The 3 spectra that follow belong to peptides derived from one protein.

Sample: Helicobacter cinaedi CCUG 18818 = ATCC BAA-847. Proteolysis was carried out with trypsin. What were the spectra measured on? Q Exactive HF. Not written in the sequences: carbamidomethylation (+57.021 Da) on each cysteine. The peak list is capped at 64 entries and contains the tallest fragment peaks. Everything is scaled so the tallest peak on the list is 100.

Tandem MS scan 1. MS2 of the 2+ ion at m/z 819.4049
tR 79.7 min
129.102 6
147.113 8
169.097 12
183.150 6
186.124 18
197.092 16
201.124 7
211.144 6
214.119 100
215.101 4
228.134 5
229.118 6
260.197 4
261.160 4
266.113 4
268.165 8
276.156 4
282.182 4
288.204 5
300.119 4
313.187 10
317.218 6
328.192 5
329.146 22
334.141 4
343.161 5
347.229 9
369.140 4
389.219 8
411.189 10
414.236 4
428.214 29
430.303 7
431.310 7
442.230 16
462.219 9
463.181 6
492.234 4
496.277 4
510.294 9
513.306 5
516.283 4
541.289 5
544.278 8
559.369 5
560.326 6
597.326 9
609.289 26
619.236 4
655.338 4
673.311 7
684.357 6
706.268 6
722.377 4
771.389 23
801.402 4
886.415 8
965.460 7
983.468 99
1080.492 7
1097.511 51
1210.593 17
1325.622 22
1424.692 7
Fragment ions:
147.11 → y1
260.20 → y2
347.23 → y3
510.29 → y4
597.33 → y5
684.36 → y6
771.39 → y7
886.42 → y8
983.47 → y9
492.23 → y9 2+
1097.51 → y10
1210.59 → y11
1325.62 → y12
1424.69 → y13
214.12 → b2
313.19 → b3
428.21 → b4
655.34 → b6
129.10 → y1-H2O
965.46 → y9-H2O
1080.49 → y10-NH3
197.09 → b2-NH3
411.19 → b4-NH3
186.12 → a2
201.12 → int. SI
215.10 → int. VD
228.13 → int. IN
229.12 → int. DI
300.12 → int. PDS
329.15 → int. NVD
343.16 → int. DIN
442.23 → int. NVDI
Best hit: VNVDINPDSSSYSIK
Est. probability: 99%

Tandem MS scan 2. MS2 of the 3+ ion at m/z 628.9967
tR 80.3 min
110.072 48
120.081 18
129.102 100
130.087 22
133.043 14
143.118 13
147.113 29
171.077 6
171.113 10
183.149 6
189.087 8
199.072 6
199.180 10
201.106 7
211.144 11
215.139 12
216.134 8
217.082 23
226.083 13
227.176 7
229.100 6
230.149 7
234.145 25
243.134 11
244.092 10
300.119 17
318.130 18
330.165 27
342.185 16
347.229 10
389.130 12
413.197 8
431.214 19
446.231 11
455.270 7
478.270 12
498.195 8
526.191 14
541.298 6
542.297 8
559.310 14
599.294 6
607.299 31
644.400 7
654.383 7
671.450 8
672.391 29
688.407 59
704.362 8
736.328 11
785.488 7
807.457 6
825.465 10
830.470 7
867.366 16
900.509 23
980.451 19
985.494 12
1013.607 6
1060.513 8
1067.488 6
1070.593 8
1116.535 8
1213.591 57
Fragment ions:
147.11 → y1
234.15 → y2
347.23 → y3
478.27 → y4
688.41 → y6
825.47 → y7
985.49 → y8
1116.54 → y9
1213.59 → y10
607.30 → y10 2+
230.15 → b2
559.31 → b5
672.39 → b6
1060.51 → b9
599.29 → b10 2+
704.36 → b12 2+
129.10 → y1-H2O
130.09 → y1-NH3
216.13 → y2-H2O
807.46 → y7-H2O
541.30 → b5-H2O
654.38 → b6-H2O
644.40 → a6
171.08 → int. TS-H2O
183.15 → int. IP-CO
189.09 → int. TS
199.07 → int. SE-H2O
199.18 → int. LI-CO
201.11 → int. PM-CO
211.14 → int. IP
215.14 → int. EL-CO
217.08 → int. SE
227.18 → int. LI
229.10 → int. PM
243.13 → int. EL
300.12 → int. TSE-H2O
318.13 → int. TSE
330.17 → int. SEL
342.19 → int. IPM
389.13 → int. PMC
431.21 → int. TSEL
455.27 → int. LIPM
526.19 → int. PMCH
736.33 → int. PMCHPL
110.07 → imm H
133.04 → imm C(cam)
Best hit: KTSELIPMCHPLMLSK
Est. probability: 99%

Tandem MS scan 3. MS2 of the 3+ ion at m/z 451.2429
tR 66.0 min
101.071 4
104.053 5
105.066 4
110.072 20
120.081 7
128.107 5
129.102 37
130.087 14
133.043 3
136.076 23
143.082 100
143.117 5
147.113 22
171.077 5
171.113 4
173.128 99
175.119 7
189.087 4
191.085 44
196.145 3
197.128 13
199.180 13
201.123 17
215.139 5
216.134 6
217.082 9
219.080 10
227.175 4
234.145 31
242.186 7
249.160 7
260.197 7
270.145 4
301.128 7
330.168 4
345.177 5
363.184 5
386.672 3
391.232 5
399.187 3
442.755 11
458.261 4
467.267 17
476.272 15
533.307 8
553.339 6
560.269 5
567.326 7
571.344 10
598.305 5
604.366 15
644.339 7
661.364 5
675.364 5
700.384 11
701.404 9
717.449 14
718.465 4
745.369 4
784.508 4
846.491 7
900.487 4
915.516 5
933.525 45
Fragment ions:
147.11 → y1
234.15 → y2
363.18 → y3
476.27 → y4
604.37 → y5
717.45 → y6
846.49 → y7
933.53 → y8
467.27 → y8 2+
567.33 → y10 2+
219.08 → b2
129.10 → y1-H2O
130.09 → y1-NH3
216.13 → y2-H2O
345.18 → y3-H2O
458.26 → y4-H2O
915.52 → y8-H2O
191.09 → a2
330.17 → int. ISE
104.05 → imm M
Best hit: SMSISEIKLESK
Est. probability: 99%

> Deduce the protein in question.
Cyclic pyranopterin monophosphate synthase (moaC, A0AAI8MMF1).

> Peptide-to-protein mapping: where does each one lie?
KTSELIPMCHPLMLSK (67-82), VNVDINPDSSSYSIK (83-97), SMSISEIKLESK (135-146).

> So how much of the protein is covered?
The coverage comes to 43 of 158 residues, or 27%.